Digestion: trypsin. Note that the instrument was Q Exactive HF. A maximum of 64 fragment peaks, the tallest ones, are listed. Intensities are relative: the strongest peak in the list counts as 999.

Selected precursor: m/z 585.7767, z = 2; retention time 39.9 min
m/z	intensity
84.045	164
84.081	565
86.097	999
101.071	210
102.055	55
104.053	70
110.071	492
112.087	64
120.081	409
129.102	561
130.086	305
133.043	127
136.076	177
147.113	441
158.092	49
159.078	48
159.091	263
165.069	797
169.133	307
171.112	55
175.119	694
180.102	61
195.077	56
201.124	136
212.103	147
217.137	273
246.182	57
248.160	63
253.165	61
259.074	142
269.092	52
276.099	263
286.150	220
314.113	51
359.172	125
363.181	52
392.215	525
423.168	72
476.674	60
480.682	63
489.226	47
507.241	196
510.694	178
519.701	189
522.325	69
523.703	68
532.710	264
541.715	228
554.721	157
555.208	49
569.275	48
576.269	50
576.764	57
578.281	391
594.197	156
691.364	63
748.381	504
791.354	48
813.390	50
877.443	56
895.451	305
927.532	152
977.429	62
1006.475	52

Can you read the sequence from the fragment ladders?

Precursor m/z = 585.7767, charge = 2+, neutral mass = 1169.539 Da.

y ions in order from the C-terminus, measured from water plus a proton (19.018):
y1 147.113: +128.095 = K
y2 248.160: +101.047 = T
y4 392.215: +144.055 = a mass that would fit G + S
y5 507.241: +115.026 = D
y6 578.281: +71.040 = A
y7 691.364: +113.083 = L/I
y8 748.381: +57.017 = G
y9 895.451: +147.070 = F
Beyond the last y ion, up to the whole peptide (MH+): 275.10 = a mass that would fit M(+15.99) + Q

The b ions, taken from the N-terminus, build up from a proton (1.007):
b2 276.099: +275.092 = a mass that would fit M(+15.99) + Q
b3 423.168: +147.069 = F

Putting the steps together: [gap 275.092]FGLAD[gap 144.055]TK. This is not a full sequence. Mass does not tell L from I, so L stands for either.

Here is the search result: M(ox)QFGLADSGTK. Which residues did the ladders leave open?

M(ox)Q weighs 275.094, for the gap of 275.092.
SG weighs 144.053, for the gap of 144.055.
Whole peptide: calculated 1169.539 Da, measured 1169.539.

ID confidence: 99%
Marked peaks:
86.097: immonium L/I
84.081: immonium K-NH3
129.102: y1-H2O
392.215: y4
748.381: y8
147.113: y1
120.081: immonium F
578.281: y6
130.086: y1-NH3
895.451: y9
276.099: b2
101.071: immonium Q
507.241: y5
84.045: immonium Q-NH3
212.103: b2-CH4SO
259.074: b2-NH3
359.172: b3-CH4SO
423.168: b3
104.053: immonium M
691.364: y7
248.160: y2
576.764: prec-H2O^2
877.443: y9-H2O
1006.475: y10-NH3
489.226: y5-H2O